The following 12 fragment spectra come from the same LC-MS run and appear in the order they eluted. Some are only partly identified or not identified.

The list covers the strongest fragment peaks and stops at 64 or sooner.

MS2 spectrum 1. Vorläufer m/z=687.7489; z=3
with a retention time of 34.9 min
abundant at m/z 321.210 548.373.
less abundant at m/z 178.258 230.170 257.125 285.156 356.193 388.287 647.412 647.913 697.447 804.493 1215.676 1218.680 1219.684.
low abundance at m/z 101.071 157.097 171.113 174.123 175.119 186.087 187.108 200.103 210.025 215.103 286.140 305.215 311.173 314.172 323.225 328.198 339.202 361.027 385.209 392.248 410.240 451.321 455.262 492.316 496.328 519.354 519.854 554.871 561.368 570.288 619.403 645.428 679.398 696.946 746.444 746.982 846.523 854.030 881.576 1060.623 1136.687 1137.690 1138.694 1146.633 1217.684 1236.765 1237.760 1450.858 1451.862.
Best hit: VGQAVDVVGQAGK(+304.21)PK(+304.21) (confidence 99%)
Chemical formula: C79[13C]14H159N21[15N]4O26
Cleavages seen: 11 of 14
Observed mass: 2060.225 Da
What each peak is: {"101.071": "immonium Q", "157.097": "b2", "257.125": "internal-GQA", "285.156": "b3", "286.140": "internal-AVD", "305.215": "tag ion", "314.172": "internal-VDV", "328.198": "a4", "356.193": "b4", "385.209": "internal-AVDV", "451.321": "y1", "455.262": "b5", "519.354": "y4++", "519.854": "y4++ iso1", "548.373": "y2", "554.871": "y5++", "561.368": "internal-AGK(+304.21)", "570.288": "b6", "647.412": "y7++", "647.913": "y7++ iso1", "696.946": "y8++", "697.447": "y8++ iso1"}

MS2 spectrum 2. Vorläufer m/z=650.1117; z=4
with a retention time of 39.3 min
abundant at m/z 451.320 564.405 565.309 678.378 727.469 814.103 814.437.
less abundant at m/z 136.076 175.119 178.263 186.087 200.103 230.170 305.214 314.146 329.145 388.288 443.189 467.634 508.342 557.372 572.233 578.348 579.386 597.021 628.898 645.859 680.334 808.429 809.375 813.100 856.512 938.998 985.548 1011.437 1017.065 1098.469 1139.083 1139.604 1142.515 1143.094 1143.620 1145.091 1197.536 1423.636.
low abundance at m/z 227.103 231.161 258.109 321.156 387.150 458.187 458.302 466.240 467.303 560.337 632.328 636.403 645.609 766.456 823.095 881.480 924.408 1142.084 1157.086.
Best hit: (+304.21)-RLPAK(+304.21)PEVSSDEDVQYR (confidence 99%)
Chemical formula: C101[13C]14H187N27[15N]4O36
Cleavages seen: 11 of 16
Observed mass: 2596.418 Da
What each peak is: {"136.076": "immonium Y", "175.119": "y1", "231.161": "b1++", "305.214": "tag ion", "321.156": "y2-NH3", "466.240": "y3", "467.634": "b7+++", "557.372": "b2-NH3", "565.309": "y4", "579.386": "b5-NH3++", "597.021": "b11+++", "645.609": "prec-H2O++++", "645.859": "prec-NH3++++", "678.378": "b13+++", "680.334": "y5", "809.375": "y6", "924.408": "y7", "1011.437": "y8", "1017.065": "b13++", "1098.469": "y9", "1197.536": "y10", "1423.636": "y12"}

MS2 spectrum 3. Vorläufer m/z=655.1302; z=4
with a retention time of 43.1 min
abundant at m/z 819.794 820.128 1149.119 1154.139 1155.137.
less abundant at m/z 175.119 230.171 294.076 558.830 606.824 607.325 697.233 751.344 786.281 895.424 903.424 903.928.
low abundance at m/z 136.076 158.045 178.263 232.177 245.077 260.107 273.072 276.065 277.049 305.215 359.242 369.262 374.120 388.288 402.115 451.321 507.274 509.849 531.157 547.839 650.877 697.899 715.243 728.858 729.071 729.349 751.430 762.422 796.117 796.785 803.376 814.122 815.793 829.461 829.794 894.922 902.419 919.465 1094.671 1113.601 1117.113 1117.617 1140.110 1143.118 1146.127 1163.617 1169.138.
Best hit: not identified
Observed mass: 2616.492 Da

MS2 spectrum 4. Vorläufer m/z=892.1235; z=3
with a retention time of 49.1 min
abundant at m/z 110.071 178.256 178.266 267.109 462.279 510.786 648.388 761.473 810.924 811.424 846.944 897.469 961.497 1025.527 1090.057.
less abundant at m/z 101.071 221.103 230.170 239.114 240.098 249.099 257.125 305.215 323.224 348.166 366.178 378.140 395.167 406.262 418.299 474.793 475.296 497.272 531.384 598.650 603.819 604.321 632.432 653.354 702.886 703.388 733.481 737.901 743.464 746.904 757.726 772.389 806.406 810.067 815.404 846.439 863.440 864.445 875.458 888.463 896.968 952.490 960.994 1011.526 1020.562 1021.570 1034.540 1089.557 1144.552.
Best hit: (+304.21)-TIETRDGEVVSEATQQ(+0.98)QHEVL (confidence 50%); else (+304.21)-TIETRDGEVVSEATQQQ(+0.98)HEVL (confidence 25%); else (+304.21)-TIETRDGEVVSEATQ(+0.98)QQHEVL (confidence 20%)
The peaks do not settle the modification site.
Observed mass: 2673.349 Da
What each peak is (first sequence): {"101.071": "immonium Q", "110.071": "immonium H", "305.215": "tag ion", "348.166": "internal-HEV-H2O", "366.178": "internal-HEV", "395.167": "internal-Q(+0.98)QH", "406.262": "b1", "497.272": "y4", "510.786": "b6++", "603.819": "b8++", "604.321": "b8++ iso1", "648.388": "b3", "653.354": "b9++", "702.886": "b10++", "703.388": "b10++ iso1", "810.924": "b12++", "811.424": "b12++ iso1", "846.439": "b13++", "846.944": "b13++ iso1", "896.968": "b14++", "897.469": "b14++ iso1", "952.490": "b15-NH3++", "960.994": "b15++", "1020.562": "b6", "1021.570": "b6 iso1", "1089.557": "b17++", "1090.057": "b17++ iso1"}

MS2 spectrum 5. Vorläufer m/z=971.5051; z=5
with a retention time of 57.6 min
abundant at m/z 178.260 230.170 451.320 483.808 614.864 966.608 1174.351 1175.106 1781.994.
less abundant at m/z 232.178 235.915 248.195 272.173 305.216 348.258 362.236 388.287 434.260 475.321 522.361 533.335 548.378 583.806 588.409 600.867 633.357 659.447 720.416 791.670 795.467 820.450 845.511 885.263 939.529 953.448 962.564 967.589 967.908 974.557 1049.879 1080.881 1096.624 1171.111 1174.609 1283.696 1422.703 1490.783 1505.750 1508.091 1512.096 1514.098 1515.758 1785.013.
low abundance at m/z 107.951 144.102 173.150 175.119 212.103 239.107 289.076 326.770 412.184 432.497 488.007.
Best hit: (+304.21)-EAQK(+304.21)YPNAELAWC(+57.02)QEEHK(+304.21)NQGYYDYVK(+304.21)PR, carrying a sodium ion in place of a proton (+21.982 Da) at an undetermined site (confidence 40%)
Observed mass: 4852.489 Da
What each peak is: {"175.119": "y1", "272.173": "y2", "305.216": "tag ion", "412.184": "internal-PNAE", "434.260": "b1", "483.808": "y5++", "533.335": "b4++", "614.864": "b5++", "633.357": "b3", "720.416": "b7++", "795.467": "internal-AQK(+304.21)Y", "820.450": "b9++", "966.608": "y5", "967.908": "prec-H2O^5", "1049.879": "b18+++", "1422.703": "y17++", "1515.758": "y18++"}

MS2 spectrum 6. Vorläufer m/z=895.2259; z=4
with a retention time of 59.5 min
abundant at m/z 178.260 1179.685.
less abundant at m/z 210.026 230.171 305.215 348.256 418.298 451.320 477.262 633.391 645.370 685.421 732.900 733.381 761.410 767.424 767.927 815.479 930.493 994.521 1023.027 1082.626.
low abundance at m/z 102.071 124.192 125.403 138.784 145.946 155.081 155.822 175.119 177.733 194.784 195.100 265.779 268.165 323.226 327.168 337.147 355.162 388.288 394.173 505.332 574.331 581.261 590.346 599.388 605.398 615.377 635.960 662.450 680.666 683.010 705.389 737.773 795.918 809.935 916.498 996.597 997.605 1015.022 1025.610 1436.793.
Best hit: (+304.21)-GDAGQP(+15.99)GEK(+304.21)GPP(+15.99)GAQGPP(+15.99)GSPGPLGIAGLTGAR (confidence 70%)
Observed mass: 3576.874 Da
What each peak is: {"175.119": "y1", "268.165": "internal-GPL", "305.215": "tag ion", "355.162": "internal-PP(+15.99)GS", "477.262": "b2", "574.331": "y6", "590.346": "y13++", "645.370": "y7", "705.389": "a5", "732.900": "b9++", "733.381": "b5", "761.410": "b10++", "767.424": "y17++", "767.927": "y17++ iso1", "809.935": "b11++", "815.479": "y9", "930.493": "b14++", "994.521": "b15++", "1023.027": "b16++", "1025.610": "y11", "1082.626": "y12", "1179.685": "y13", "1436.793": "y16"}

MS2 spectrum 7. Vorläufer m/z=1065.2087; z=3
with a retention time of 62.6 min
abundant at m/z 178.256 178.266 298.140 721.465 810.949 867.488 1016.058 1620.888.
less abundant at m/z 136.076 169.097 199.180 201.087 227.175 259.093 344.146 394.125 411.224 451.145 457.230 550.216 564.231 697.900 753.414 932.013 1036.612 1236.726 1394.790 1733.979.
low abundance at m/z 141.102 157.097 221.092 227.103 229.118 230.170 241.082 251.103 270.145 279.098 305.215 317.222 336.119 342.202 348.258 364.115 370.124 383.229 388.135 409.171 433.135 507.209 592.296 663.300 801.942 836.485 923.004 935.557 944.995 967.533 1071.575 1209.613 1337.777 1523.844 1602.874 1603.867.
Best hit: LIDDYGVEEEPAELPEGTSLTVDNK(+304.21)R (confidence 99%)
Chemical formula: C132[13C]7H222N32[15N]2O51
Cleavages seen: 17 of 25
Observed mass: 3192.604 Da
What each peak is: {"136.076": "immonium Y", "141.102": "internal-PA-CO", "157.097": "internal-GV", "169.097": "internal-PA", "199.180": "a2", "201.087": "internal-AE", "221.092": "internal-YG", "227.103": "internal-EP", "227.175": "b2", "229.118": "internal-ID", "241.082": "internal-EE-H2O", "251.103": "internal-DY-CO", "259.093": "internal-EE", "279.098": "internal-DY", "298.140": "internal-EPA", "305.215": "tag ion", "336.119": "internal-DYG", "342.202": "b3", "344.146": "internal-IDD", "370.124": "internal-EEE-H2O", "388.135": "internal-EEE", "394.125": "internal-DDY", "411.224": "internal-PAEL", "451.145": "internal-DDYG", "457.230": "b4", "507.209": "internal-IDDY", "697.900": "y10++", "721.465": "y3", "753.414": "y11-H2O++", "801.942": "y12-H2O++", "810.949": "y12++", "836.485": "y4", "867.488": "y13++", "923.004": "y14-H2O++", "932.013": "y14++", "935.557": "y5", "967.533": "y15++", "1016.058": "y16++", "1036.612": "y6", "1071.575": "y17-H2O++", "1209.613": "y19++", "1236.726": "y8", "1337.777": "y9", "1394.790": "y10", "1523.844": "y11", "1602.874": "y12-H2O", "1603.867": "y12-NH3", "1620.888": "y12", "1733.979": "y13"}

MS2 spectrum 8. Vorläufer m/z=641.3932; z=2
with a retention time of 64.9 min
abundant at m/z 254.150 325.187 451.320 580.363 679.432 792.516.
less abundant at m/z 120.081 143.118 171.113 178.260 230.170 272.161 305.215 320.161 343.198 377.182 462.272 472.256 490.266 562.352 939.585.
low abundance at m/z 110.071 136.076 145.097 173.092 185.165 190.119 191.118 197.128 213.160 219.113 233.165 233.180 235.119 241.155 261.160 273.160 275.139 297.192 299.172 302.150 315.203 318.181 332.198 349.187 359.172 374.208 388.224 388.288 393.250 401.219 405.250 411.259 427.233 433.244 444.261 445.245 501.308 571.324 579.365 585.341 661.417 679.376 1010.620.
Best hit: GITAFIVEK(+304.21) (confidence 99%)
Chemical formula: C54[13C]7H101N11[15N]2O16
Cleavages seen: 7 of 8
Observed mass: 1280.772 Da
What each peak is: {"120.081": "immonium F", "143.118": "a2", "145.097": "internal-TA-CO", "171.113": "b2", "173.092": "internal-TA", "185.165": "internal-IV-CO", "191.118": "internal-AF-CO", "213.160": "internal-IV", "219.113": "internal-AF", "233.165": "internal-FI-CO", "254.150": "b3-H2O", "261.160": "internal-FI", "272.161": "b3", "302.150": "internal-TAF-H2O", "305.215": "tag ion", "315.203": "a4", "320.161": "internal-TAF", "325.187": "b4-H2O", "332.198": "internal-AFI", "343.198": "b4", "433.244": "internal-ITAF", "451.320": "y1", "462.272": "a5", "472.256": "b5-H2O", "490.266": "b5", "562.352": "y2-H2O", "580.363": "y2", "585.341": "b6-H2O", "661.417": "y3-H2O", "679.432": "y3", "792.516": "y4", "939.585": "y5", "1010.620": "y6"}

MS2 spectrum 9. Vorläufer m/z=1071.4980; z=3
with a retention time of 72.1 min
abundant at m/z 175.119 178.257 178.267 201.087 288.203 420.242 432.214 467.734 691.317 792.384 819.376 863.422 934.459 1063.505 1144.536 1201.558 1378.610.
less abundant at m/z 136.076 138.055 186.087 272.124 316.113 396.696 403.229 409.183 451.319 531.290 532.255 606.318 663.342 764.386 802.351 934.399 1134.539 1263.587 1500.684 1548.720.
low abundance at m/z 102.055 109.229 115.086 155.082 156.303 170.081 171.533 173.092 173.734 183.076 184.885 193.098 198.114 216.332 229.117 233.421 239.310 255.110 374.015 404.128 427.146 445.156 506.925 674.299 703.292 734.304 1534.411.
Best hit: (+304.21)-DWGEAAEAEDLGYGGGQGPLDQC(+57.02)QDLR with an M+1 precursor (confidence 99%)
Chemical formula: C129[13C]7H204N36[15N]2O50S
Cleavages seen: 21 of 26
Observed mass: 3211.472 Da (M+1 peak)
What each peak is: {"102.055": "immonium E", "136.076": "immonium Y", "155.082": "internal-GP", "173.092": "internal-EA-CO", "175.119": "y1", "183.076": "internal-EA-H2O", "186.087": "internal-GQ", "201.087": "internal-EA", "229.117": "internal-DL", "272.124": "internal-EAA", "288.203": "y2", "316.113": "internal-AED", "403.229": "y3", "420.242": "b1", "445.156": "internal-EAED", "531.290": "y4", "606.318": "b2", "663.342": "b3", "674.299": "y5-NH3", "691.317": "y5", "764.386": "a4", "792.384": "b4", "802.351": "y6-NH3", "819.376": "y6", "863.422": "b5", "934.399": "y7", "934.459": "b6", "1063.505": "b7", "1134.539": "b8", "1144.536": "y9", "1201.558": "y10", "1263.587": "b9", "1378.610": "b10", "1500.684": "y14", "1548.720": "b12"}

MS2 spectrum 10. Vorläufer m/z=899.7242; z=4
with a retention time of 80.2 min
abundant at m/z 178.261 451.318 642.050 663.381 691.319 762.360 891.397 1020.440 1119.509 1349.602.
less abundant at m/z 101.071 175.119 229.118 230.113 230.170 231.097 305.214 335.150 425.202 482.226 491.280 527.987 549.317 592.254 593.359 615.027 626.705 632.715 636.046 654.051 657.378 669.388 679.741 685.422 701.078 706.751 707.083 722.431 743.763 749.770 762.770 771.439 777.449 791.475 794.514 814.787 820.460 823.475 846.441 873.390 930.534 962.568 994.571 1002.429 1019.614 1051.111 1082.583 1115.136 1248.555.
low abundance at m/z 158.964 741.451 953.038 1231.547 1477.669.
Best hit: (+304.21)-K(+304.21)K(+304.21)M(+31.99)ESDLTQLQTEVEEAVQEC(+57.02)R (confidence 80%)
Observed mass: 3594.868 Da
What each peak is: {"101.071": "immonium Q", "175.119": "y1", "229.118": "internal-DL", "230.113": "internal-TQ", "231.097": "internal-TE", "305.214": "tag ion", "335.150": "y2", "592.254": "y4", "626.705": "b8+++", "669.388": "b9+++", "691.319": "y5", "707.083": "b10+++", "749.770": "b11+++", "762.360": "y6", "823.475": "b6-H2O++", "873.390": "y7-H2O", "891.397": "y7", "930.534": "b8-H2O++", "994.571": "b9-H2O++", "1002.429": "y8-H2O", "1020.440": "y8", "1051.111": "b10-H2O++", "1115.136": "b11-H2O++", "1119.509": "y9", "1231.547": "y10-NH3", "1248.555": "y10", "1349.602": "y11", "1477.669": "y12"}

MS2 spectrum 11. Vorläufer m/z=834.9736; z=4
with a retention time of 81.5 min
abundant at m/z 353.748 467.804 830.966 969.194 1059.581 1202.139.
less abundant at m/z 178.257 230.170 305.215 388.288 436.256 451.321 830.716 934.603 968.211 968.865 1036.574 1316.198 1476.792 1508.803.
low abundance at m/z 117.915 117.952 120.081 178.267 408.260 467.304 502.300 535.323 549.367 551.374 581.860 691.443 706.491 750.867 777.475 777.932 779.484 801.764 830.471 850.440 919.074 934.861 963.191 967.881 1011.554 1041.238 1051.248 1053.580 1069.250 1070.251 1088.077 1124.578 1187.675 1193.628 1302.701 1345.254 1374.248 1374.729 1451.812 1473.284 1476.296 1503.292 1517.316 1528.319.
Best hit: (+304.21)-MVNSNLASVEELK(+304.21)EIDVEVRK(+304.21) with a sodium ion in place of a proton (+21.982 Da) (unlocalised) (confidence 40%)
Observed mass: 3335.865 Da
What each peak is: {"305.215": "tag ion", "353.748": "y3++", "408.260": "a1", "436.256": "b1", "451.321": "y1", "467.804": "y5++", "535.323": "b2", "581.860": "y7++", "706.491": "y3", "830.471": "prec-H2O++++", "830.716": "prec-NH3++++", "830.966": "prec-NH3++++ iso1", "850.440": "b5", "919.074": "y10++", "934.603": "y5", "934.861": "y19+++", "967.881": "y20+++", "968.211": "y20+++ iso1", "1088.077": "b14++", "1187.675": "y15++", "1193.628": "b16-NH3++", "1202.139": "b16++", "1316.198": "b18++"}

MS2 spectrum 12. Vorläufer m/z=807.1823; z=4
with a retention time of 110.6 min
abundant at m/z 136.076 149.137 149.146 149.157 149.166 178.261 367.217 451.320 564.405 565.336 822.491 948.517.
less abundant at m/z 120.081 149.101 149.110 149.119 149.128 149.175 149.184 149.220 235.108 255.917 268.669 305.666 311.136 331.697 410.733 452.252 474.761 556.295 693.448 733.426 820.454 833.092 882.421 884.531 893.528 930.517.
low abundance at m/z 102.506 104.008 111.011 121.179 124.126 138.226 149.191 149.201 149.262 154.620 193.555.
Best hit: (+304.21)-M(+15.99)IPASQYFSAGETSVVELTAEELK(+304.21) with an M+1 precursor (confidence 90%)
Chemical formula: C131[13C]14H232N28[15N]4O47S
Cleavages seen: 10 of 23
Observed mass: 3224.700 Da (M+1 peak)
What each peak is: {"120.081": "immonium F", "136.076": "immonium Y", "451.320": "y1", "452.252": "b1", "564.405": "y2", "565.336": "b2", "693.448": "y3", "733.426": "b4", "820.454": "b5", "822.491": "y4", "893.528": "y5", "948.517": "b6"}

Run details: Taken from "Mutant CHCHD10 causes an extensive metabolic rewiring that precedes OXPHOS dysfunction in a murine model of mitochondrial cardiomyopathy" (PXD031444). Sample source (organism): Mus musculus. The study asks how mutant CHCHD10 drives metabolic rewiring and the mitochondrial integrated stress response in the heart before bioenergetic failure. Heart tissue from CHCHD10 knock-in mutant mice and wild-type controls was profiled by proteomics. The sample: material: heart. Proteolysis: trypsin. Instrument and fragmentation method: Orbitrap Fusion Lumos, HCD.